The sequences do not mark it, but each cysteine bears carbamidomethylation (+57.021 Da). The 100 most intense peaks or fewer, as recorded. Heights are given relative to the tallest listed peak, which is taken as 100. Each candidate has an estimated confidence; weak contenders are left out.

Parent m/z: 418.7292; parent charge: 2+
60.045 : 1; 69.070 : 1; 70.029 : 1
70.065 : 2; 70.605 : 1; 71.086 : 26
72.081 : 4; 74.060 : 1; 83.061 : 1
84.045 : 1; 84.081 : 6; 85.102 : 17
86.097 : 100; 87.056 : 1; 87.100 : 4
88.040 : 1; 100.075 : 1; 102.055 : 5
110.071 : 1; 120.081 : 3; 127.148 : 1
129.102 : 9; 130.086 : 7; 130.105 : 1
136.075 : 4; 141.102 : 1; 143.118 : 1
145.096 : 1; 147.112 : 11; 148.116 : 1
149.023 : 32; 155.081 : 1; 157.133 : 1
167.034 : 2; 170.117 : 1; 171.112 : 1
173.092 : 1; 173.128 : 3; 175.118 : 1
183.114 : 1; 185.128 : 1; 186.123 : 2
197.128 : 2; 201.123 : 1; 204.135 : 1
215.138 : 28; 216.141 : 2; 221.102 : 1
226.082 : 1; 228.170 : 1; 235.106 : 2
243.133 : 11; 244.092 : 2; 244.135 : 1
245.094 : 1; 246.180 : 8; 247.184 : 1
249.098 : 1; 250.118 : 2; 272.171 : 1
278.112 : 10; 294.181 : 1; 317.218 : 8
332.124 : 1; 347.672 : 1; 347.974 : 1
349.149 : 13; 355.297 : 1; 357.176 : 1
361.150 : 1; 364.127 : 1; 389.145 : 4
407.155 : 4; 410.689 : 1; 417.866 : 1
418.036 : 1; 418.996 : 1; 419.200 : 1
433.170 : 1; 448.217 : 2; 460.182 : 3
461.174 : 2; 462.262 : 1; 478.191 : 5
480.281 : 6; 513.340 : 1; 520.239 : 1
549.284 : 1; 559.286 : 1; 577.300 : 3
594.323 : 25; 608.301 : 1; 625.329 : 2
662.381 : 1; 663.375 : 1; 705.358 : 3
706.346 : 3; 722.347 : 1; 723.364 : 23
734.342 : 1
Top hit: LENYAVK, secure, 99%
Modified residues: none
Formula: C38H61N9O12
Mass error: -0.1 ppm
Intensity explained: 71%
Backbone bonds with an ion: 6 of 6
Source protein: DUF4861 domain-containing protein (BKM63_20230, A0A1J7BNK6)
Position in protein: 54-60
Species: Flavobacterium johnsoniae
Measured neutral mass: 835.444 Da
Residues whose order the peaks leave open: none
Interpreted peaks:
m/z 147.112: y1
m/z 246.180: y2
m/z 317.218: y3
m/z 480.281: y4
m/z 594.323: y5
m/z 723.364: y6
m/z 243.133: b2
m/z 357.176: b3
m/z 520.239: b4
m/z 129.102: y1-H2O
m/z 130.086: y1-NH3
m/z 228.170: y2-H2O
m/z 577.300: y5-NH3
m/z 705.358: y6-H2O
m/z 215.138: a2
m/z 143.118: int AV-CO
m/z 171.112: int AV
m/z 226.082: int EN-H2O
m/z 235.106: int YA
m/z 244.092: int EN
m/z 250.118: int NY-CO
m/z 278.112: int NY
m/z 349.149: int NYA
m/z 389.145: int ENY-H2O
m/z 407.155: int ENY
m/z 448.217: int NYAV
m/z 478.191: int ENYA
m/z 72.081: immonium V
m/z 84.045: immonium E-H2O
m/z 84.081: immonium K-NH3
m/z 86.097: immonium L/I
m/z 87.056: immonium N
m/z 102.055: immonium E
m/z 136.075: immonium Y
m/z 87.100: immonium L/I isotope
m/z 130.105: y1-H2O isotope
m/z 148.116: y1 isotope
m/z 216.141: a2 isotope
m/z 244.135: b2 isotope
m/z 245.094: int EN isotope
m/z 247.184: y2 isotope

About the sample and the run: Source species: Flavobacterium johnsoniae. Sample details: strain: CJ1827 (streptomycin-resistant derivative of ATCC 17061); material: cell lysate; medium: Casitone Yeast Extract (CYE); extract: anti-GFP co-immunoprecipitation after DSSO cross-linking. Digestion: trypsin. The mass spectrometer used for acquisition was Q Exactive Plus. Charge deconvolution was applied to those fragments whose charge was readable.